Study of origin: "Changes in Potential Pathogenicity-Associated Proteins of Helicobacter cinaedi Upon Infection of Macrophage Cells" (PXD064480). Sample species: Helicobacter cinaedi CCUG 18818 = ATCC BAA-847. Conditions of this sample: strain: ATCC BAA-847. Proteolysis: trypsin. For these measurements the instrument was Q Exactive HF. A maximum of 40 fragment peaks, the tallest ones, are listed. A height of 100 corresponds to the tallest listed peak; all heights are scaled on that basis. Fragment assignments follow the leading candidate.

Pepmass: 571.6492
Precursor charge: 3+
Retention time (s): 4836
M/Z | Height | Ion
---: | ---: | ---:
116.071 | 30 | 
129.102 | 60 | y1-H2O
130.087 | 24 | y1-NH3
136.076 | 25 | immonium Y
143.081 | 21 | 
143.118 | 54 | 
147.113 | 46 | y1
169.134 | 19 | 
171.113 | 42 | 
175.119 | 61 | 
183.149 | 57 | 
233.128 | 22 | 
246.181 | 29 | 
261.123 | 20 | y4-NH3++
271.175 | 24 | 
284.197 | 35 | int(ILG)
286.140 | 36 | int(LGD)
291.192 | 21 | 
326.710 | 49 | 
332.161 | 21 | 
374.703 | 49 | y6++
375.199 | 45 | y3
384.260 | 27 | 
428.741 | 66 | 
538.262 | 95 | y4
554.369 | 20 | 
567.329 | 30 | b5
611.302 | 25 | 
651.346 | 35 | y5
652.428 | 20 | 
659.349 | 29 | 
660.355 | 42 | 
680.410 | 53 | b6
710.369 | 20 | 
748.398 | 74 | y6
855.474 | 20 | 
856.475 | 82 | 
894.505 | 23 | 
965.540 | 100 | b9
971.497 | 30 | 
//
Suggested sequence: APIREILGDPIYNNK
Certainty: high
Mods: none
Molecular formula: C77H125N21O23
Error: +0.0 ppm
Matched intensity: 46%
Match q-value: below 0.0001
Measured neutral mass: 1711.926 Da